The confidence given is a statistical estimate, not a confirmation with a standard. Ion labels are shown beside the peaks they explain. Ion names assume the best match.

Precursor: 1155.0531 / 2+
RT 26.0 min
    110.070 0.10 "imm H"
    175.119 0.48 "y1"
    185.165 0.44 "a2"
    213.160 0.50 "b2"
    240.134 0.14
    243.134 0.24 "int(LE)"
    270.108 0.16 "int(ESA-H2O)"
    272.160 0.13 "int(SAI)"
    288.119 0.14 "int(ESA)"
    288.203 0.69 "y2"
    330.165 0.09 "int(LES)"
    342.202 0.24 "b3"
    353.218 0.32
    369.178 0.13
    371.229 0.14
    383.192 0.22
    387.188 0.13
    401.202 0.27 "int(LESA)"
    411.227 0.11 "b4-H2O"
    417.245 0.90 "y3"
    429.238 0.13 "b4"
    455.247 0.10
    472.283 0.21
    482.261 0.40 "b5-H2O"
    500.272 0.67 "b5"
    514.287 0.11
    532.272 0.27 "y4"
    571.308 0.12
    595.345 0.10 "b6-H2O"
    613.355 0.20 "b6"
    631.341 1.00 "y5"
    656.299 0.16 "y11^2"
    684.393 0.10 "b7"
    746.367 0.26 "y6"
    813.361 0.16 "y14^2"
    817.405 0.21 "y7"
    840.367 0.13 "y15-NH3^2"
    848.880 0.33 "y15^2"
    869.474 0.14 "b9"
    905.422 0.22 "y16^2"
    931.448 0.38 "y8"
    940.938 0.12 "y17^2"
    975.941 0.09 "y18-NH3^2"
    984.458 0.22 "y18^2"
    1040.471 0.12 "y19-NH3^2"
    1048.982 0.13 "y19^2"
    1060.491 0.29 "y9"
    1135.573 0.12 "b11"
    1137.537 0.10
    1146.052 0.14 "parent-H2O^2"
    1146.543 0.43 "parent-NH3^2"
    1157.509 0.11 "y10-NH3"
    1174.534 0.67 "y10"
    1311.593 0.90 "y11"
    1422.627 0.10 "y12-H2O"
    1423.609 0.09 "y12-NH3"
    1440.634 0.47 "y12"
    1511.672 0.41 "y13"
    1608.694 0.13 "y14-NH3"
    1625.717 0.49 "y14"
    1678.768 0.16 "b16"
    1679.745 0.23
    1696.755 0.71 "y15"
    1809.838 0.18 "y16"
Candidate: VLESAIANAEHNENADVDELR
Conf.: near certain
Elemental formula: C95H153N29O38 | Monoisotopic mass: 2308.0931 Da | Mass error: -0.6 ppm | Intensity explained: 89% | Cleavages seen: 19 of 20 | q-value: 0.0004 | Measured neutral mass: 2308.092 Da

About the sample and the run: Source species: Methylomonas sp. Sample details: strain: DH-1; material: cells; medium: nitrate mineral salts medium with 20% methane. Proteins were proteolysed with trypsin. Spectra from Q Exactive Plus, fragmentation method HCD.